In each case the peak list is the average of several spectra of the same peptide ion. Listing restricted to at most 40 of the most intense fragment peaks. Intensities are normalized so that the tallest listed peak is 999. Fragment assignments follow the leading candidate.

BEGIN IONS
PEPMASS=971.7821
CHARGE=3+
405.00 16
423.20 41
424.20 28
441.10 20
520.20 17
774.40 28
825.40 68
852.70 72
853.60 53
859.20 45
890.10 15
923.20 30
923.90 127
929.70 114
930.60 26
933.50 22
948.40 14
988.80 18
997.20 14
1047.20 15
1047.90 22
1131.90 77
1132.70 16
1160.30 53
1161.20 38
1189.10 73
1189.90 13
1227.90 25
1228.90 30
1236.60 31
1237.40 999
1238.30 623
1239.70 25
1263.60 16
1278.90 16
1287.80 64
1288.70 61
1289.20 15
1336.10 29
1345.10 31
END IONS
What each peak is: 1263.60: y14 | 1160.30: y28²⁺ | 1287.80: y31²⁺ +TPG | 441.10: b5 | 923.90: y23-H2O²⁺ | 423.20: b5-H2O | 1237.40: y30²⁺ or b14
Peptide call: AGPNTPGGPATQSTAGGGGGGGGTSGSGSSGERPK
Confidence: 90%
Monoisotopic mass: 2912.3245 Da
Share of listed intensity explained: 43%
Backbone bonds with an ion: 4 of 34
Protein match: Kinesin-like protein KIF3C (Kif3c, O55165)
Residues whose order the peaks leave open: A1-N4, P6-G7, G8-G21, G22-K35

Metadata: Sample origin: Rattus norvegicus. The peptide ions were fragmented by CID. Fragments were measured at unit resolution, so match them within 0.5 m/z.